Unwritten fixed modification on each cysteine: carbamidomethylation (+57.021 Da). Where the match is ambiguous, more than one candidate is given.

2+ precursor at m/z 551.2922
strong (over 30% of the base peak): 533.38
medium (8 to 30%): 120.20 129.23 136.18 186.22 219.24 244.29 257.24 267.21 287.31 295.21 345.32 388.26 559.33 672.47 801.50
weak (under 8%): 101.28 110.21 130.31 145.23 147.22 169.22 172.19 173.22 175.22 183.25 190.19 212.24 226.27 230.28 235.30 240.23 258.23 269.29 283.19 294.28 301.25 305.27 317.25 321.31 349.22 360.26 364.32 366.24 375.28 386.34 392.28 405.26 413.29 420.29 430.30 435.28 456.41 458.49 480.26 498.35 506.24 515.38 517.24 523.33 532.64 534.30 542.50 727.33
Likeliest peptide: DGQELTLTPK
Confidence: 0.99
PTMs: none; Formula: C47H80N12O18; Precursor error: -1.4 ppm; Bonds covered: 8 of 9; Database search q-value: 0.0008
Matched peaks: 129.23 y1-18, 145.23 a2, 147.22 y1, 173.22 b2, 226.27 y2-18, 244.29 y2, 283.19 b3-18, 301.25 b3, 345.32 y3, 413.29 b4-17, 430.30 b4, 458.49 y4, 515.38 a5, 559.33 y5, 672.47 y6, 801.50 y7

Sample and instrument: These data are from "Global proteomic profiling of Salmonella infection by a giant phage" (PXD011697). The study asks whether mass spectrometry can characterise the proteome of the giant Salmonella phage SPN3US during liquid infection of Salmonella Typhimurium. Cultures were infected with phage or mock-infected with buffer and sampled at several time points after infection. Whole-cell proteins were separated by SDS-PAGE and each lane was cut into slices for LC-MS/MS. Sample conditions: organism: Salmonella enterica serovar Typhimurium; material: cells; medium: M9CA medium with glucose. The sample was digested using trypsin. Tandem mass spectra were obtained on Orbitrap Fusion Lumos. Fragment masses are of low resolution, good to about 0.5 m/z.